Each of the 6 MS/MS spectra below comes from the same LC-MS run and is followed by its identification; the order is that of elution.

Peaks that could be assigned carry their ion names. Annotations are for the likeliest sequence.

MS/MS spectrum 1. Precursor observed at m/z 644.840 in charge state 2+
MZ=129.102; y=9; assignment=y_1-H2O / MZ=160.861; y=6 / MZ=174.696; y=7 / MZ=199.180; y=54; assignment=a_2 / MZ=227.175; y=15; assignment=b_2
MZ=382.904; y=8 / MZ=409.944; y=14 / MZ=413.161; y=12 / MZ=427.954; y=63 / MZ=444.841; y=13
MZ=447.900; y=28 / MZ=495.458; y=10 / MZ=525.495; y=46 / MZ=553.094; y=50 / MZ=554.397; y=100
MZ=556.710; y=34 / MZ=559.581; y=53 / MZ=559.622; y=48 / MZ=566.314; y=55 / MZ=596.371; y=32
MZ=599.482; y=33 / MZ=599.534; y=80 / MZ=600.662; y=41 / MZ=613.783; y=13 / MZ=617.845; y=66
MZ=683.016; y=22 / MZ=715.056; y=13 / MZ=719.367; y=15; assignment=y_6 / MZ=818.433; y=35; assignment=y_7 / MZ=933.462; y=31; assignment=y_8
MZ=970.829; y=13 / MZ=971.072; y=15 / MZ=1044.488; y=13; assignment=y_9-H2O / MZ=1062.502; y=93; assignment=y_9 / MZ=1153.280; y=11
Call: IIEDVENKNSK
Certainty: probable, 90%
Backbone bonds with an ion: 4 of 10; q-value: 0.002; Residues whose order the peaks leave open: E6-K11

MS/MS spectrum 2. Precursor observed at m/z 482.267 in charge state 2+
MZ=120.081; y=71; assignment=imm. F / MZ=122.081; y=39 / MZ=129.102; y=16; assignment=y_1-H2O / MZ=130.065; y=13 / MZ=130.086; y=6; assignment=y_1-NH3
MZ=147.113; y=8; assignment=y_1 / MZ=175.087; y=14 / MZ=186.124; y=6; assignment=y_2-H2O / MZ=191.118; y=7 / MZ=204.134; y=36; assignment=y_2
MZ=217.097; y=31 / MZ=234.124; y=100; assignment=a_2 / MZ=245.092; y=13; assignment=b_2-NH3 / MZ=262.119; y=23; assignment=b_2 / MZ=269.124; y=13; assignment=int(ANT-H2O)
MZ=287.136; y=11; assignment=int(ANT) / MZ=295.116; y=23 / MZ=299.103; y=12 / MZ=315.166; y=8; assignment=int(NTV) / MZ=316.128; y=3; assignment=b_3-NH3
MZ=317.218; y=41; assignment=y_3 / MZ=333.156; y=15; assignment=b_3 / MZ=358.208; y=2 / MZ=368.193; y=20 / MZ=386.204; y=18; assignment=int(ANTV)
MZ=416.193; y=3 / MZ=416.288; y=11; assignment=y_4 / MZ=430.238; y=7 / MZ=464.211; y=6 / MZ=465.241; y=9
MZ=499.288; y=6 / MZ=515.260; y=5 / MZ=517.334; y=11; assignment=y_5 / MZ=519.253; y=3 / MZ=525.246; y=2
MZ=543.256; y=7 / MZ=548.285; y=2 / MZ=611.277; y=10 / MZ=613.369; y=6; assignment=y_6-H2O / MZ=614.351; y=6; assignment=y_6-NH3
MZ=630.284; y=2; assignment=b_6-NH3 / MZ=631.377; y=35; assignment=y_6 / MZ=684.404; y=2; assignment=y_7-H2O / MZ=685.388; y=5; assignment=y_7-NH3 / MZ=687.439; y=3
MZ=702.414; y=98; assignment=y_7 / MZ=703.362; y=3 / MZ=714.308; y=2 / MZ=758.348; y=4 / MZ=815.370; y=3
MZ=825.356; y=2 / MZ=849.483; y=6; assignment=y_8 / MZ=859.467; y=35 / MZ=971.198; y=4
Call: NFANTVIGK
Certainty: confident, 99%
Backbone bonds with an ion: 8 of 8; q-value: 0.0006; Residues whose order the peaks leave open: none
Probable second peptide in the scan: M[Oxidation]GFFSSDR/2 at m/z 481.71, with y_4 464.211, y_5 611.277, y_6 758.348, y_7 815.370

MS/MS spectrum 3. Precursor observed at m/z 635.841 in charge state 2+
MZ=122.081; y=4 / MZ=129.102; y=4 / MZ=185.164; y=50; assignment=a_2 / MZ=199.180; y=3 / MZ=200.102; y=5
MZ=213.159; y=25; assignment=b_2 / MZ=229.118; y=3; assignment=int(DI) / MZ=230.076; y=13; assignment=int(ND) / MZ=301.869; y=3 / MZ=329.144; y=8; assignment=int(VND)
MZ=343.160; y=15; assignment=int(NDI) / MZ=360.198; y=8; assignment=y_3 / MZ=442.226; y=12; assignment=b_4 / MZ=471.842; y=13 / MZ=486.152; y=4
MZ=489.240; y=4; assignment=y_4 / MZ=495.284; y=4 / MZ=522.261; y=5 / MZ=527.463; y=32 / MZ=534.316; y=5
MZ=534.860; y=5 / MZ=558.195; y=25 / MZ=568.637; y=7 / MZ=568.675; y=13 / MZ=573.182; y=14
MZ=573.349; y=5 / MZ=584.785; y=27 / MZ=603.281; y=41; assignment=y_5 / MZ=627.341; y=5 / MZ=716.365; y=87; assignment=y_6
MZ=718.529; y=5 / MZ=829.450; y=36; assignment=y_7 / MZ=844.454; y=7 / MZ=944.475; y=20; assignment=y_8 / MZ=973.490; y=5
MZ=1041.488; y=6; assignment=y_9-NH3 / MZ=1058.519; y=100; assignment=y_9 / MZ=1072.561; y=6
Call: LVNDILNENAR
Certainty: confident, 99%
Backbone bonds with an ion: 7 of 10; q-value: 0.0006; Residues whose order the peaks leave open: L1-V2, N9-R11

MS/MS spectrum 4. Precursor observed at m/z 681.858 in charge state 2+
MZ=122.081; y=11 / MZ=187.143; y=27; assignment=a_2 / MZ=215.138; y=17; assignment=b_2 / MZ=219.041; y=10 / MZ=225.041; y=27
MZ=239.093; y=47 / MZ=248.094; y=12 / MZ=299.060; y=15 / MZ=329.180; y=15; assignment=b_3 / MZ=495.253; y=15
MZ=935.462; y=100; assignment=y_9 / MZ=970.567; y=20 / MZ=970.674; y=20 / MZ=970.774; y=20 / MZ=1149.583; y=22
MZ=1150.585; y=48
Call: TLNVSGLDSESLK
Certainty: probable, 90%
Backbone bonds with an ion: 3 of 12; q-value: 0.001; Residues whose order the peaks leave open: T1-L2, S5-K13

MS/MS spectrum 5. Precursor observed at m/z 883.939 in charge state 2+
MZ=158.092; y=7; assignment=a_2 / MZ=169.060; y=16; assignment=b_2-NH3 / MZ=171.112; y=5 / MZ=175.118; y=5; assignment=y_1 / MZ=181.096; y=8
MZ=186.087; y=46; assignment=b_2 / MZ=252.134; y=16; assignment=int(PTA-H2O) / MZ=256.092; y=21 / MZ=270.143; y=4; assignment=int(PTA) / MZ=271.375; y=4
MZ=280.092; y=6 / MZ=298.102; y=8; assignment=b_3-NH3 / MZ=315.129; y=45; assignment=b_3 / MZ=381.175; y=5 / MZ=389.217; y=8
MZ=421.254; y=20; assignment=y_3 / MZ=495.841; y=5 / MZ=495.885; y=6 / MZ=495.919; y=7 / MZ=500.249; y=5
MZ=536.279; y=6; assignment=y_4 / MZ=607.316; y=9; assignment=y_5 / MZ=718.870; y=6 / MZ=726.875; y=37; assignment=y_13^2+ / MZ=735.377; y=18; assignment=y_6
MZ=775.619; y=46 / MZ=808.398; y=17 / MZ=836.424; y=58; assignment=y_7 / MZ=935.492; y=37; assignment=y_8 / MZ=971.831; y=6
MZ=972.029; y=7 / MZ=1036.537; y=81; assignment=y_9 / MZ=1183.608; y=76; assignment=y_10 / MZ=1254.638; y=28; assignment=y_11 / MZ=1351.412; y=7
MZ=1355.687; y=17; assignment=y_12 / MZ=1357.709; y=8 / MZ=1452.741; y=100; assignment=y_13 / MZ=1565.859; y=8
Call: NAEPTAFTVTQADFVR
Certainty: confident, 99%
Backbone bonds with an ion: 13 of 15; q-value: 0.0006; Residues whose order the peaks leave open: N1-A2, F14-V15

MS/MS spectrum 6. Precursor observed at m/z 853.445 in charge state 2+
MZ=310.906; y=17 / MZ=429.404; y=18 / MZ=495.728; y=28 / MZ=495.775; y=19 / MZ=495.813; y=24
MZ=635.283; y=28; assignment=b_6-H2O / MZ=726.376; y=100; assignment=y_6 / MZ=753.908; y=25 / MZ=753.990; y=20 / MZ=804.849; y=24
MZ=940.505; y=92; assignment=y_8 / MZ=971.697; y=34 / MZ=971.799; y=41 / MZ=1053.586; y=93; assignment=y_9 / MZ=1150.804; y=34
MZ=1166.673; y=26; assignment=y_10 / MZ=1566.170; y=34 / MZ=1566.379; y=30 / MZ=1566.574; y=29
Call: TAGM[Oxidation]YLITIPDELPR
Certainty: probable, 90%
Backbone bonds with an ion: 4 of 14; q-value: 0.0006; Residues whose order the peaks leave open: T1-Y5, T8-I9, P10-R15

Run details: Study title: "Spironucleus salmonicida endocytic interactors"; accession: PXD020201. This sample is of Spironucleus salmonicida origin. The proteins were cleaved with trypsin. Acquired on Orbitrap Fusion Lumos.